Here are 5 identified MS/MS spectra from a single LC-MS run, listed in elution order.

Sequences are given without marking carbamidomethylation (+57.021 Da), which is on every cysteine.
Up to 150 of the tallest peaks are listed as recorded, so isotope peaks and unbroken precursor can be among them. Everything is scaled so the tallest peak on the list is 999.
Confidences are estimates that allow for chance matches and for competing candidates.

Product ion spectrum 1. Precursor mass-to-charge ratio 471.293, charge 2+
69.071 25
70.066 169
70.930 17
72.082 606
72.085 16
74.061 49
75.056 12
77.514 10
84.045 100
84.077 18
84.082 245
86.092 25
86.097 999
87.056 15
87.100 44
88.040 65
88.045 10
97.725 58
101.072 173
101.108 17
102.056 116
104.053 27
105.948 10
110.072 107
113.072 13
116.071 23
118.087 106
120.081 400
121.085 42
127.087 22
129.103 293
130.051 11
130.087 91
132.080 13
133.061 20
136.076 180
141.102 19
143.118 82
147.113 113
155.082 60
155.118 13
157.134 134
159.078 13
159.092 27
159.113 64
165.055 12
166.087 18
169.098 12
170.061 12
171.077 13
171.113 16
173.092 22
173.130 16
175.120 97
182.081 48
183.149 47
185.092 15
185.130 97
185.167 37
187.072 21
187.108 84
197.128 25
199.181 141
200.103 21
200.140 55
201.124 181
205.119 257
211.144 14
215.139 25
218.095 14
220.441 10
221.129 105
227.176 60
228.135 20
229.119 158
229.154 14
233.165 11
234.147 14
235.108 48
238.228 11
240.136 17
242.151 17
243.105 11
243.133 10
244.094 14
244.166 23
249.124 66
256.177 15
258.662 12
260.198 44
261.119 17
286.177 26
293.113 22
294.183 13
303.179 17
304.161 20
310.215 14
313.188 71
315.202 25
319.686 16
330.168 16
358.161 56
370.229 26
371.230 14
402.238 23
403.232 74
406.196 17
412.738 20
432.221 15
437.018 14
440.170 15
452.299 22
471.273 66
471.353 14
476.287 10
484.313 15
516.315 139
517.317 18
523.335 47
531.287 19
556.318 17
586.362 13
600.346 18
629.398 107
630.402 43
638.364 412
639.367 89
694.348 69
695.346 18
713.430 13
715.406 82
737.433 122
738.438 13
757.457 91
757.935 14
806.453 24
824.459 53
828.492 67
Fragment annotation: 72.08 imm V, 84.05 imm E-H2O, 86.10 imm L/I, 87.10 imm L/I M+1, 101.07 imm Q, 102.06 imm E, 157.13 a2, 175.12 y1, 185.13 b2, 258.66 y4²⁺, 304.16 y2, 313.19 b3, 315.20 y5²⁺, 370.23 y6-H2O²⁺, 403.23 y3, 516.32 y4, 517.32 y4 M+1, 629.40 y5, 630.40 y5 M+1, 757.46 y6, 828.49 y7
Best hit: IAQLIVER
How sure: 0.90
Molecular formula: C42H76N12O12; Calculated monoisotopic mass: 940.5706 Da; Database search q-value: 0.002

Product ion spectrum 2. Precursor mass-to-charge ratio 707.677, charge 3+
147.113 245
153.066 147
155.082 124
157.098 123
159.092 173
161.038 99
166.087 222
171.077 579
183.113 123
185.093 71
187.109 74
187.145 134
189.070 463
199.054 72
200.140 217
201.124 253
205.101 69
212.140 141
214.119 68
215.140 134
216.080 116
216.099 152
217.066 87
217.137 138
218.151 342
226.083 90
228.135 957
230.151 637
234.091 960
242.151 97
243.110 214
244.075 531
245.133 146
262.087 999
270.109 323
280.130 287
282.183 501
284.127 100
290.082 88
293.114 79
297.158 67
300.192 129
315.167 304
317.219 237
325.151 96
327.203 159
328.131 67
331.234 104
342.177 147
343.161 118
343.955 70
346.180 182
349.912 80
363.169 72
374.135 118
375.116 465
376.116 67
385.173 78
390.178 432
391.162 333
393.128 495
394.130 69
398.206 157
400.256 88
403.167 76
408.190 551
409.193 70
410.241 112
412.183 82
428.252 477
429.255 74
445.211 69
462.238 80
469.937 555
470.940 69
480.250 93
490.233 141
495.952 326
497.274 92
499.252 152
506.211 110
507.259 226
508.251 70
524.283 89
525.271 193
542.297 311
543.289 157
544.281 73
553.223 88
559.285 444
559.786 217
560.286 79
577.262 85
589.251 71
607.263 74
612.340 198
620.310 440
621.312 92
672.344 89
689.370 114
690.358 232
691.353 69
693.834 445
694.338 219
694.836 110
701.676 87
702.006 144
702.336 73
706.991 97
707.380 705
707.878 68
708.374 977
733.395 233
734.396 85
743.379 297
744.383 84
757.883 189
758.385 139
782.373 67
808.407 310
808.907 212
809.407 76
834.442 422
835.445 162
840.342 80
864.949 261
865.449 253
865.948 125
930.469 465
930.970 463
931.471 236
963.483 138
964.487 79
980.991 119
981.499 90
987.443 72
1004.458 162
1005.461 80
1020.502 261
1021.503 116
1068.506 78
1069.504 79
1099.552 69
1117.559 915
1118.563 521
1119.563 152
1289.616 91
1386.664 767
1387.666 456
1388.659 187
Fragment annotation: 147.11 y1, 155.08 internal PG, 187.15 internal LT-CO, 200.14 y2-H2O, 201.12 y2-NH3, 212.14 internal TK-H2O, 215.14 internal LT, 217.14 internal ML-CO, 218.15 y2, 230.15 internal TK, 234.09 a2, 244.08 b2-H2O, 245.13 internal ML, 262.09 b2, 270.11 internal PGD, 284.13 internal PGE, 290.08 internal CE, 327.20 internal TKP, 331.23 y3, 346.18 internal TML, 375.12 b3-H2O, 385.17 internal PGET, 393.13 b3, 394.13 b3 M+1, 398.21 internal KPGD, 403.17 internal ICE, 506.21 b4, 553.22 internal PGDPGE, 559.29 y10²⁺, 559.79 y10²⁺ M+1, 560.29 y10²⁺ M+2, 589.25 b5-H2O, 607.26 b5, 620.31 y5, 621.31 y5 M+1, 693.83 y13²⁺, 694.34 y13²⁺ M+1, 694.84 y13²⁺ M+2, 701.68 parent-H2O³⁺, 702.01 parent-NH3³⁺, 702.34 parent-NH3³⁺ M+1, 733.40 y6, 734.40 y6 M+1, 757.88 y14²⁺, 758.39 y14²⁺ M+1, 808.41 y15²⁺, 808.91 y15²⁺ M+1, 809.41 y15²⁺ M+2, 834.44 y7, 835.45 y7 M+1, 864.95 y16²⁺, 865.45 y16²⁺ M+1, 865.95 y16²⁺ M+2, 930.47 y17²⁺, 930.97 y17²⁺ M+1, 931.47 y17²⁺ M+2, 963.48 y8, 964.49 y8 M+1, 980.99 y18²⁺, 981.50 y18²⁺ M+1, 1004.46 b9, 1005.46 b9 M+1, 1020.50 y9, 1021.50 y9 M+1, 1099.55 y10-H2O, 1117.56 y10, 1118.56 y10 M+1, 1119.56 y10 M+2, 1289.62 y12, 1386.66 y13, 1387.67 y13 M+1, 1388.66 y13 M+2
Best hit: CTMLTKPGDPGETICEIAK
How sure: 0.99
Molecular formula: C88H149N23O31S3; Calculated monoisotopic mass: 2119.9952 Da; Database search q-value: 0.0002

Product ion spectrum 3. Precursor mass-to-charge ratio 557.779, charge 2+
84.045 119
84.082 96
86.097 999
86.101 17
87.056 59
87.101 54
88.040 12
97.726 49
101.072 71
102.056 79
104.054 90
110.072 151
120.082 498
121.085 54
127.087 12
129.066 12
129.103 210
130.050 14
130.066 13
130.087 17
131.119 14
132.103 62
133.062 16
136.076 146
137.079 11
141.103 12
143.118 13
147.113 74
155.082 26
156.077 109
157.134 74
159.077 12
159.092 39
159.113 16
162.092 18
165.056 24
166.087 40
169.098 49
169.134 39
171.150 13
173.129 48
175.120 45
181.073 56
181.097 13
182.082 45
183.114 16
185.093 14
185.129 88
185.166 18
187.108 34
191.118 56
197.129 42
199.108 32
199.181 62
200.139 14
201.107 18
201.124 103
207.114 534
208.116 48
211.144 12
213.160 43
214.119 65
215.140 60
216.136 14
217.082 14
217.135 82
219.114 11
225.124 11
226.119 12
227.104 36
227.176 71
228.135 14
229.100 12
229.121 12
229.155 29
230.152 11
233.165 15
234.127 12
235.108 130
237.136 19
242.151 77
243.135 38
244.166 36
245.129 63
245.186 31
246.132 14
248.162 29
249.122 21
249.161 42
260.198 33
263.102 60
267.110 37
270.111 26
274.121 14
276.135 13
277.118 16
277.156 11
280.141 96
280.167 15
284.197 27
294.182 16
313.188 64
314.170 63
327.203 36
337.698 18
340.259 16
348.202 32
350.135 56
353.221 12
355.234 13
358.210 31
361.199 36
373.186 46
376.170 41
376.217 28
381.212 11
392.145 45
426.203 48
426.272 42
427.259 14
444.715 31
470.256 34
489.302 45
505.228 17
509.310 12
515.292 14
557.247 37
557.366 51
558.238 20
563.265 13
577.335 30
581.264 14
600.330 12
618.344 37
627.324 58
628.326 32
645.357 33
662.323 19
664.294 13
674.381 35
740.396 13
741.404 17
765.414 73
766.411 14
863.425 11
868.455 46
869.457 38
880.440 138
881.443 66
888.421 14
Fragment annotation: 84.05 imm E-H2O, 84.08 imm K-NH3, 86.10 imm L/I, 87.10 imm L/I M+1, 88.04 imm D, 101.07 imm Q, 102.06 imm E, 120.08 imm F, 121.09 imm F M+1, 129.10 y1-H2O, 130.09 y1-NH3, 147.11 y1, 207.11 a2, 208.12 a2 M+1, 230.15 y2-H2O, 235.11 b2, 248.16 y2, 350.14 b3, 358.21 y3-H2O, 376.22 y3, 392.15 internal DFE, 489.30 y4, 505.23 internal DFEL, 600.33 y5-H2O, 618.34 y5, 765.41 y6, 766.41 y6 M+1, 863.43 y7-NH3, 880.44 y7, 881.44 y7 M+1
Best hit: SFDFELQTK
How sure: 0.99
Molecular formula: C51H75N11O17; Calculated monoisotopic mass: 1113.5342 Da; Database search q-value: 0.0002

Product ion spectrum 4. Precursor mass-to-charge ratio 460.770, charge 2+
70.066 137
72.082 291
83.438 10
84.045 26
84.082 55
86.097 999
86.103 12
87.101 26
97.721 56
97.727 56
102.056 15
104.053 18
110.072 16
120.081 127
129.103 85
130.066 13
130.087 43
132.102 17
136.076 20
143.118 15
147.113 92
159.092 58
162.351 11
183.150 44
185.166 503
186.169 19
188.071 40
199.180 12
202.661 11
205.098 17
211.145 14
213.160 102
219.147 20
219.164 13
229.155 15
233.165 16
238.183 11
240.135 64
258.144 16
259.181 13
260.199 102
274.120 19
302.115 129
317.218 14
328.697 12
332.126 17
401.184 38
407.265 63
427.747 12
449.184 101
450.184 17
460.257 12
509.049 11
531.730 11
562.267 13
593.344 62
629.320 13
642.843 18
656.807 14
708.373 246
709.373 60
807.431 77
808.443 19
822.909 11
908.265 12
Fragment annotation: 72.08 imm V, 84.08 imm K-NH3, 86.10 imm L/I, 87.10 imm L/I M+1, 120.08 imm F, 129.10 y1-H2O, 130.09 y1-NH3, 147.11 y1, 159.09 imm W, 185.17 a2, 186.17 a2 M+1, 213.16 b2, 260.20 y2, 274.12 internal DW-CO, 302.12 internal DW, 401.18 internal VDW, 407.27 y3, 449.18 internal DWF, 450.18 internal DWF M+1, 562.27 internal DWFL, 593.34 y4, 708.37 y5, 709.37 y5 M+1, 807.43 y6
Best hit: LVDWFLK
How sure: 0.99
Molecular formula: C47H69N9O10; Calculated monoisotopic mass: 919.5167 Da; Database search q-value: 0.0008

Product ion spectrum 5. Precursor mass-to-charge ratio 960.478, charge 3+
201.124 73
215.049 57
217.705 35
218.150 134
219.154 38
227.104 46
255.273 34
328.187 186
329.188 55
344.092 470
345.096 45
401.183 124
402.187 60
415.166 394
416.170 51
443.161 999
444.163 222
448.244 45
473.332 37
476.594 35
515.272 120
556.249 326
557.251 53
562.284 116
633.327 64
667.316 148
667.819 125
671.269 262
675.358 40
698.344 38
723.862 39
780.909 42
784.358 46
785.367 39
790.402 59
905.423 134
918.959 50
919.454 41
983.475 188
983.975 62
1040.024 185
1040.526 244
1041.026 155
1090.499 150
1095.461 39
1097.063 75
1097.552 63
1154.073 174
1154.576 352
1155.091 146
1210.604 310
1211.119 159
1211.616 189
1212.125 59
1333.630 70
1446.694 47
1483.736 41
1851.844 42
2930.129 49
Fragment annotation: 201.12 y2-NH3, 218.15 y2, 219.15 y2 M+1, 328.19 internal VLD, 329.19 internal VLD M+1, 448.24 y4, 562.28 y5, 667.32 y12²⁺, 667.82 y12²⁺ M+1, 675.36 y6, 723.86 y13²⁺, 790.40 y7, 905.42 y8, 918.96 y16²⁺, 919.45 y16²⁺ M+1, 983.48 y17²⁺, 983.98 y17²⁺ M+1, 1040.02 y18²⁺, 1040.53 y18²⁺ M+1, 1041.03 y18²⁺ M+2, 1090.50 y10, 1154.07 y20²⁺, 1154.58 y20²⁺ M+1, 1210.60 y21²⁺, 1333.63 y12, 1446.69 y13
Best hit: CAEVLDILENYLLKDGQDDINTEAK
How sure: 0.99
Molecular formula: C123H199N31O46S; Calculated monoisotopic mass: 2878.3906 Da; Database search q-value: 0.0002

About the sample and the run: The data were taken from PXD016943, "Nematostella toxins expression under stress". The origin of the sample is Nematostella vectensis. Experimental condition: material: whole polyps (3 females pooled); strain: North Carolina population; treatment: control (20 °C, normal conditions). The protein sample was treated with trypsin for digestion. Spectra were acquired by HCD fragmentation; the instrument was Q Exactive.